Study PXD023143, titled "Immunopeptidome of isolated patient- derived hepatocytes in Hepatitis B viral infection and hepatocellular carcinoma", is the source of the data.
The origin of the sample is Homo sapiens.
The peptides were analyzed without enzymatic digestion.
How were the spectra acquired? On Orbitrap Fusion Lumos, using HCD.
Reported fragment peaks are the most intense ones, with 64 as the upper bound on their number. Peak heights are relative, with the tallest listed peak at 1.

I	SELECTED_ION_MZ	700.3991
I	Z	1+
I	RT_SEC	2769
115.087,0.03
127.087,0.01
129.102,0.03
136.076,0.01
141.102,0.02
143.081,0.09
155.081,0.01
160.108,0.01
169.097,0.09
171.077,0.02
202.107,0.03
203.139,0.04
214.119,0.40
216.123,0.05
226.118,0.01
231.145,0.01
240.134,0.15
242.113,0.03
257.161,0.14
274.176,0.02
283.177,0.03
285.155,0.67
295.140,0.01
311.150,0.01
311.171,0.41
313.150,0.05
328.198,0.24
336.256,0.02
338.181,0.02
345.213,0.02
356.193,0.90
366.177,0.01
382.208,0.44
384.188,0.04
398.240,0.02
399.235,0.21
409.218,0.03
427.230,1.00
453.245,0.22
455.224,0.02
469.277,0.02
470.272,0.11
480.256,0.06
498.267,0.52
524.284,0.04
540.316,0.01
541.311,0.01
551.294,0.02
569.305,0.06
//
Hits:
- AAAAAAAAL	moderate
- AAAAAAAAI	very weak
These differ only by I and L, which have the same mass.
Measured neutral mass: 699.392 Da
Explained peaks (top candidate): 427.230 -> b6 | 356.193 -> b5 | 285.155 -> b4 | 498.267 -> b7 | 214.119 -> b3 | 328.198 -> a5 | 399.235 -> a6 | 257.161 -> a4 | 470.272 -> a7 | 143.081 -> b2 | 569.305 -> b8 | 480.256 -> b7-H2O | 203.139 -> y2 | 409.218 -> b6-H2O | 115.087 -> a2 | 338.181 -> b5-H2O | 551.294 -> b8-H2O | 345.213 -> y4 | 274.176 -> y3 | 541.311 -> a8